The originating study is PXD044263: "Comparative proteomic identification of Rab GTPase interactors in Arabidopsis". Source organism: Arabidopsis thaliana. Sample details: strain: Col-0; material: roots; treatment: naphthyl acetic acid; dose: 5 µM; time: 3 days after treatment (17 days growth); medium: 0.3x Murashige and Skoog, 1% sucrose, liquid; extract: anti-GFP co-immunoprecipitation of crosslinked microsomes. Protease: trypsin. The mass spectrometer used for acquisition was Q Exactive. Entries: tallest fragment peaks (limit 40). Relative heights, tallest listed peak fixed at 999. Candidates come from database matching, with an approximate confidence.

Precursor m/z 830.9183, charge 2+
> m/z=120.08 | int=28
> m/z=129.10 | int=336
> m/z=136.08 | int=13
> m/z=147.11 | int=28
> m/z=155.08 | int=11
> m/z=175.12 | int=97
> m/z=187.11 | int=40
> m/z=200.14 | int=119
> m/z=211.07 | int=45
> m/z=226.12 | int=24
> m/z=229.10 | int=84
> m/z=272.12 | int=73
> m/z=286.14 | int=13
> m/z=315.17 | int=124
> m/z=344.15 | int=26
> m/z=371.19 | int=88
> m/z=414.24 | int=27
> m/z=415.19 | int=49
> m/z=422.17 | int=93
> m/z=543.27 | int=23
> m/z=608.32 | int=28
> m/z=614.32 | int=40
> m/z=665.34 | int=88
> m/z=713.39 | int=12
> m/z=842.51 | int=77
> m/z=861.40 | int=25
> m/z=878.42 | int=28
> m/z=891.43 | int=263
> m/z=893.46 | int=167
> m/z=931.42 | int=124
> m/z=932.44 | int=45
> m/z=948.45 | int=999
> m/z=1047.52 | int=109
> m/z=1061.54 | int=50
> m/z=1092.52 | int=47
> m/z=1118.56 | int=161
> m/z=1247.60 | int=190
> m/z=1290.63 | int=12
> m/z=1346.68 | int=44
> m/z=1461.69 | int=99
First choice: AKDVEAVPGE[+57.0215]GFQTR
Estimated confidence: 0.45
Measured neutral mass: 1659.822 Da
Matched peaks:
175.12 y1
608.32 y5
948.45 y8
1047.52 y9
1118.56 y10
1247.60 y11
1346.68 y12
1461.69 y13
200.14 b2
315.17 b3
414.24 b4
543.27 b5
614.32 b6
713.39 b7
931.42 y8-NH3
1092.52 b11-H2O
155.08 internal PG
344.15 internal DVE
120.08 immonium F